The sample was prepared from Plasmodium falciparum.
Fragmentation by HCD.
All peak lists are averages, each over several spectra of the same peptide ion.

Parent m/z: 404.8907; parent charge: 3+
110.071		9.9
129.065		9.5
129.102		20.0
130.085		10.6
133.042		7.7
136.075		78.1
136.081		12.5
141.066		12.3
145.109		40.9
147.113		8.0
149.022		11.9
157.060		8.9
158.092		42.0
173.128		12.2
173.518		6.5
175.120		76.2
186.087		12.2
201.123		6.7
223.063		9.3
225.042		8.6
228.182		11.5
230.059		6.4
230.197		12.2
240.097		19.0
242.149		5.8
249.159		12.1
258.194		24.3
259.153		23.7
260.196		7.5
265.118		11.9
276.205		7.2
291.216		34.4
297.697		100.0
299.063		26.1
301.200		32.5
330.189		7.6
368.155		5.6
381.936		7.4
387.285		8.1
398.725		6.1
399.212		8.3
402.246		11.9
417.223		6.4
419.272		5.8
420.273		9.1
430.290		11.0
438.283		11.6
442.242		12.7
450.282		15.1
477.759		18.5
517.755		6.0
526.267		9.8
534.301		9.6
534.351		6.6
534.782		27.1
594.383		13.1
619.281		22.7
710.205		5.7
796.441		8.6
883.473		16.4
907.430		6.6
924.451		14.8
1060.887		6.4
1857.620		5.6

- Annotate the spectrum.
  175.120 = y1, 594.383 = y3, 297.697 = y3²⁺, 796.441 = y5, 398.725 = y5²⁺, 883.473 = y6, 442.242 = y6²⁺, 477.759 = y7²⁺, 259.153 = b1, 330.189 = b2, 417.223 = b3, 619.281 = b5, 158.092 = y1-NH3, 430.290 = y2-NH3, 399.212 = precursor-NH3³⁺, 145.109 = cleaved tag

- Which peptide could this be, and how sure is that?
  [iTRAQ4plex]-NASSDFK[iTRAQ4plex]R
Estimated probability: 99%

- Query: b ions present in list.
  b1, b2, b3 and b5.

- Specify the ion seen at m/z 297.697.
  For m/z 297.697, the assignment is y3²⁺: the last 3 residues (FKR), charge 2+.